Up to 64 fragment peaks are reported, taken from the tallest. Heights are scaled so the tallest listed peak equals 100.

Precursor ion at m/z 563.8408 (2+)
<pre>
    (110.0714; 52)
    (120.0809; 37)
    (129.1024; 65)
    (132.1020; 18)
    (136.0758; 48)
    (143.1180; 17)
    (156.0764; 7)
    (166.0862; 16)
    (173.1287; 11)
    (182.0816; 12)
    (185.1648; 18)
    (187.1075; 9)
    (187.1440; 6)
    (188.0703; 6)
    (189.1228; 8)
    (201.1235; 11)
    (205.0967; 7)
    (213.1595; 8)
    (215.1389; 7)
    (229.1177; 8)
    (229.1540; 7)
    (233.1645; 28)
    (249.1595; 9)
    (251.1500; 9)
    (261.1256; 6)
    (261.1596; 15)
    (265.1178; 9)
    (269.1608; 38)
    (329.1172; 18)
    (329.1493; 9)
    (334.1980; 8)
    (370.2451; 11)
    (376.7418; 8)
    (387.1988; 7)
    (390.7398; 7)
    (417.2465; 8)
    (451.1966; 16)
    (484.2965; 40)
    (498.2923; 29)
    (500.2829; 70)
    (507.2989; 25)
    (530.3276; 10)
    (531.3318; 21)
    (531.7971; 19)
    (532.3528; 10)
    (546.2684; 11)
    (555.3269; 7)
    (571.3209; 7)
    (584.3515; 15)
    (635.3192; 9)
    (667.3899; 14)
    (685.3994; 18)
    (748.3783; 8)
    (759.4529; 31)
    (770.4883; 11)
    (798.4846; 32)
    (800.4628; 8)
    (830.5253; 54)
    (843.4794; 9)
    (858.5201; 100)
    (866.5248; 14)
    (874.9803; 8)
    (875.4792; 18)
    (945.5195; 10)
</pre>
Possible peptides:
  FLTRLQVHL: 98%
Modified residues: none
Elemental formula: C53H87N15O12
Calculated mass: 1125.6659 Da
Mass error: +1.0 ppm
Share of listed intensity explained: 36%
Bond coverage: 4 of 8
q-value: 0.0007
From protein: Dual E2 ubiquitin-conjugating enzyme/E3 ubiquitin-protein ligase BIRC6 (BIRC6, Q9NR09)
Organism: Homo sapiens
Precursor neutral mass: 1125.667 Da
Marked peaks: 110.0714 = immonium H; 120.0809 = immonium F; 132.1020 = y1; 233.1645 = a2; 251.1500 = y2-H2O; 261.1596 = b2; 269.1608 = y2; 498.2923 = b8²⁺; 555.3269 = parent-NH3²⁺; 759.4529 = b6; 830.5253 = a7; 858.5201 = b7; 866.5248 = y7

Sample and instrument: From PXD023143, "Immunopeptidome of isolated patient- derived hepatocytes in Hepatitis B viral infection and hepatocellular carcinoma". Organism of origin: Homo sapiens. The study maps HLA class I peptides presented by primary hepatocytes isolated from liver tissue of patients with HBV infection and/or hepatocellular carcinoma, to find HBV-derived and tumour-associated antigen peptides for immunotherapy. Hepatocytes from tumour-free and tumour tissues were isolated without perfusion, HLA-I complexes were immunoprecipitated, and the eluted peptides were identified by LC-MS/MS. Recorded for this sample: extract: HLA-I bound peptides (immunoprecipitation). No protease step here; the peptides were measured undigested. The mass spectrometer used was Orbitrap Fusion Lumos, with HCD as the fragmentation method.